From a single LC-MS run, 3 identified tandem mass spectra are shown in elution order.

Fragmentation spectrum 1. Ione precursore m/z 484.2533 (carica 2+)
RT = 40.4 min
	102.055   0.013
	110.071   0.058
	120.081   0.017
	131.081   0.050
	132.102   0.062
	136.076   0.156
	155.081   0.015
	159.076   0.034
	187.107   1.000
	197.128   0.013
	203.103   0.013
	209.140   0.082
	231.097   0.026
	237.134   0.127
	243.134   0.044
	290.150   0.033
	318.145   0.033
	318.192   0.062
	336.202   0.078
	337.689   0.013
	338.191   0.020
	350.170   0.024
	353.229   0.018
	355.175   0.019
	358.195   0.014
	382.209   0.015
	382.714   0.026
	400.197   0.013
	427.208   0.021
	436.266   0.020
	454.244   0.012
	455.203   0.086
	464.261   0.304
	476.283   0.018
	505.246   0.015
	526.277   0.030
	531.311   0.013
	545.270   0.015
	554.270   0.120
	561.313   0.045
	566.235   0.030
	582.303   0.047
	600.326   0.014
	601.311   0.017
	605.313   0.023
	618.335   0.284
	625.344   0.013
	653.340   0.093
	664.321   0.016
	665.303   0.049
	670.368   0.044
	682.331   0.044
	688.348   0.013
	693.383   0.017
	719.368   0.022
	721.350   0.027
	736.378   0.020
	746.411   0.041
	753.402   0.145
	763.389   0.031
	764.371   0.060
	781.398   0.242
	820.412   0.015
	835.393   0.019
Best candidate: HVVQPGYPA
ID confidence: 0.95
Not ruled out: -
Chemical formula: C45H66N12O12
Precursor error: -0.3 ppm
Bond coverage: 6 of 8
Protein: Dephospho-CoA kinase domain-containing protein (DCAKD, Q8WVC6)
Protein's organism: Homo sapiens
Peak labels: {"110.071": "immonium H", "136.076": "immonium Y", "155.081": "internal PG", "187.107": "y2", "209.140": "a2", "237.134": "b2", "318.145": "internal PGY", "318.192": "b3-H2O", "336.202": "b3", "350.170": "y3", "382.209": "internal VQPG", "436.266": "a4", "464.261": "b4", "561.313": "b5", "600.326": "b6-H2O", "601.311": "b6-NH3", "618.335": "b6", "753.402": "a7", "763.389": "b7-H2O", "764.371": "b7-NH3", "781.398": "b7"}

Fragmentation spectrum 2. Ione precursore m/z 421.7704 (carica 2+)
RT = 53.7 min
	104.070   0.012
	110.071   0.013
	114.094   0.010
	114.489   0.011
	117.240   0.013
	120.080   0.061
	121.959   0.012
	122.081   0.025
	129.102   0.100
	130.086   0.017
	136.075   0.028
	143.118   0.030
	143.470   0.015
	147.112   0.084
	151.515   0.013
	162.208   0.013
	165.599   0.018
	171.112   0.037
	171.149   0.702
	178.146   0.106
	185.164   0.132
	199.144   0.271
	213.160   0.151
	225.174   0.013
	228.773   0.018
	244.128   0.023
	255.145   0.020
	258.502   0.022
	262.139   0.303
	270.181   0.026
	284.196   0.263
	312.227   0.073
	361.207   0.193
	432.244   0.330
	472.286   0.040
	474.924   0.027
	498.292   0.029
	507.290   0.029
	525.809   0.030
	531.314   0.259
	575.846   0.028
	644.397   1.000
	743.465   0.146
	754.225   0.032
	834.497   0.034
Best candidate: VVLVAVDK
ID confidence: 0.99
Not ruled out: -
Chemical formula: C39H71N9O11
Precursor error: -1.3 ppm
Bond coverage: 7 of 7
Protein: Complement C3 (C3, P01024)
Protein's organism: Homo sapiens
Peak labels: {"129.102": "y1-H2O", "130.086": "y1-NH3", "143.118": "internal VA-CO", "147.112": "y1", "171.112": "internal VA", "171.149": "a2", "185.164": "internal VL-CO", "199.144": "b2", "213.160": "internal VL", "244.128": "y2-H2O", "262.139": "y2", "270.181": "internal VAV", "284.196": "internal LVA", "312.227": "b3", "361.207": "y3", "432.244": "y4", "531.314": "y5", "644.397": "y6", "743.465": "y7"}

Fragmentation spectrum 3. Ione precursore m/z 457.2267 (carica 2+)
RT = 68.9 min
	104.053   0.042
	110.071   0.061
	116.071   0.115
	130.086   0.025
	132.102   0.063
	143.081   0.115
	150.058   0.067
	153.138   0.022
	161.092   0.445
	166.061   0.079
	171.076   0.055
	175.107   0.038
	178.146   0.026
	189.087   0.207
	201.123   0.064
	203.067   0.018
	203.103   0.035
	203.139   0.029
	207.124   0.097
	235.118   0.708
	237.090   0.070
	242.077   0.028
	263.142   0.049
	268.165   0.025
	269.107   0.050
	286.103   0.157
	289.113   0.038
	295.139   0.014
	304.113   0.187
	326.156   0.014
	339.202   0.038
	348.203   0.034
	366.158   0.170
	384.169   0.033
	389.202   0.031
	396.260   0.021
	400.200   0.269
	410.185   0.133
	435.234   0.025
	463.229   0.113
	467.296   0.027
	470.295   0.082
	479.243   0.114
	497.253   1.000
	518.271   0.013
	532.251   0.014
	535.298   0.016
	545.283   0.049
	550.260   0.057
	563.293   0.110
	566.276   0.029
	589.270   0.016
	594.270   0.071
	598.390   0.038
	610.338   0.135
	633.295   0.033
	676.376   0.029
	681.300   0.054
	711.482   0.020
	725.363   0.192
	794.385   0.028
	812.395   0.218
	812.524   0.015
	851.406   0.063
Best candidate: TSDIPHML
ID confidence: 0.99
Not ruled out: -
Chemical formula: C39H64N10O13S
Precursor error: +1.5 ppm
Bond coverage: 7 of 7
Protein: Protein FAM98B (FAM98B, Q52LJ0)
Protein's organism: Homo sapiens
Peak labels: {"104.053": "immonium M", "110.071": "immonium H", "132.102": "y1", "161.092": "a2", "171.076": "b2-H2O", "189.087": "b2", "203.067": "internal SD", "207.124": "internal PH-CO", "235.118": "internal PH", "263.142": "y2", "269.107": "internal HM", "286.103": "b3-H2O", "304.113": "b3", "326.156": "b6(2+)", "348.203": "internal IPH", "366.158": "internal PHM", "400.200": "y3", "463.229": "internal DIPH", "479.243": "y4-H2O", "497.253": "y4", "610.338": "y5", "633.295": "b6-H2O", "725.363": "y6", "794.385": "y7-H2O", "812.395": "y7"}

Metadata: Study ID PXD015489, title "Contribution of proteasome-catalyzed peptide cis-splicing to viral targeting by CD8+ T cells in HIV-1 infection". Organism(s): Homo sapiens. The study asks whether proteasome-catalyzed peptide cis-splicing generates HLA class I-bound HIV-1 epitopes on infected cells. HLA-I peptides were immunoprecipitated from HIV-1-infected and uninfected human cell lines (C8166 T cells and CD4.221 single HLA allele transfectants) and sequenced de novo by LC-MS/MS to find spliced viral peptides. The spectra come from peptides that were not subjected to protease digestion. These spectra were measured on Orbitrap Fusion Lumos.